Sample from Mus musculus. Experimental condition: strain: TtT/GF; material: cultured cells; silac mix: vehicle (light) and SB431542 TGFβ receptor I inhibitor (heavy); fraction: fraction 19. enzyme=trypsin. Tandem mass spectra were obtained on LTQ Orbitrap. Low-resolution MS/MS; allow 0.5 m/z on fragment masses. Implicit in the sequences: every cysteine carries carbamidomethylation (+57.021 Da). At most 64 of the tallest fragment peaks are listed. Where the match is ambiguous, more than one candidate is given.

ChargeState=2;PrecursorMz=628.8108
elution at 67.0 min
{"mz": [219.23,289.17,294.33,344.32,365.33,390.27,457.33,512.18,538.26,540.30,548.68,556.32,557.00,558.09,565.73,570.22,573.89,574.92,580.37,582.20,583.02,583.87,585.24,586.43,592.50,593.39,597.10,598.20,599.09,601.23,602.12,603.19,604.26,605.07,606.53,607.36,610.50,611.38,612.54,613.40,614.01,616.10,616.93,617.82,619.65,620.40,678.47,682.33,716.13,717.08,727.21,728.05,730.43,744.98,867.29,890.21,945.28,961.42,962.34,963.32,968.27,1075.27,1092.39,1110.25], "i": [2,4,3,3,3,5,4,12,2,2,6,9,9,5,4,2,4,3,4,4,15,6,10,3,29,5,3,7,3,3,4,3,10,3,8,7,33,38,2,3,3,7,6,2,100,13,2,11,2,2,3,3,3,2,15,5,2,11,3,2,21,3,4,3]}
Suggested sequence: CQTGQGIFAFK (0.99)
Modifications: only the fixed ones | Formula: C56H85N15O16S | Matched intensity: 38% | Bonds covered: 5 of 10 | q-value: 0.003
Labelled peaks:
  365.33 y3
  512.18 y4
  682.33 y6
  867.29 y8
  968.27 y9
  289.17 b2
  557.00 b5-H2O
  727.21 b7-H2O
  945.28 b9-H2O
  1092.39 b10-H2O
  604.26 a6
  619.65 p-H2O²⁺